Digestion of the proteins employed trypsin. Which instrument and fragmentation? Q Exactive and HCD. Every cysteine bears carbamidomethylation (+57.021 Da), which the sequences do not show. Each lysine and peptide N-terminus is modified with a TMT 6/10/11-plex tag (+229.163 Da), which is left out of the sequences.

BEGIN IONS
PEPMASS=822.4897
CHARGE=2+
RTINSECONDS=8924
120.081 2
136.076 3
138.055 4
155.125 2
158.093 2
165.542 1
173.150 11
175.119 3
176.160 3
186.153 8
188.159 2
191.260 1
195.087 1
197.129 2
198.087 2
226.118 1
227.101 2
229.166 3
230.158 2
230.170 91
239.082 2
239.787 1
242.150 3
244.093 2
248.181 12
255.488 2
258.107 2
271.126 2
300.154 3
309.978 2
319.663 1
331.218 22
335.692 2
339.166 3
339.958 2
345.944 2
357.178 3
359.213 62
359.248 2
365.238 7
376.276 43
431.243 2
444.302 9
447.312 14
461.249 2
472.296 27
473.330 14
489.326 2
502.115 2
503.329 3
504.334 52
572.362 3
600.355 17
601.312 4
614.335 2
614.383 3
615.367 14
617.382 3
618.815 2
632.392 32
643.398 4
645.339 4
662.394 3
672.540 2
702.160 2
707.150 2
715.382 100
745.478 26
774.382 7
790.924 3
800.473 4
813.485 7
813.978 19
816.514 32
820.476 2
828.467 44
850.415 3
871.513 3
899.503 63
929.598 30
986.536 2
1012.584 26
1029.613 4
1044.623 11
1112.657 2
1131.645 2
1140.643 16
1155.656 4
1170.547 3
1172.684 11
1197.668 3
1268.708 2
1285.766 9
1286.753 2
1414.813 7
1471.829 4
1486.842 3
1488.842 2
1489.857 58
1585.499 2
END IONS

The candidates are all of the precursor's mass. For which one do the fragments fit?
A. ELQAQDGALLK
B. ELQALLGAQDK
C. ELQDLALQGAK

Candidate C. b and y ions with a match: 9 for A, 9 for B and 20 for C.

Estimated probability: 99%
Marked peaks:
mz,ion
230.170,tag ion
242.150,internal LQ
244.093,internal QD
300.154,internal DLA
331.218,a1+
357.178,internal LQD
359.213,b1+
359.248,y1-NH3+
376.276,y1+
444.302,a2+
447.312,y2+
472.296,b2+
504.334,y3+
572.362,a3+
600.355,b3+
614.383,y4-H2O+
615.367,y4-NH3+
632.392,y4+
715.382,b4+
745.478,y5+
800.473,a5+
813.485,prec-H2O++
813.978,prec-NH3++
816.514,y6+
828.467,b5+
871.513,a6+
899.503,b6+
929.598,y7+
1012.584,b7+
1044.623,y8+
1112.657,a8+
1140.643,b8+
1155.656,y9-NH3+
1172.684,y9+
1197.668,b9+
1268.708,b10+
1285.766,y10+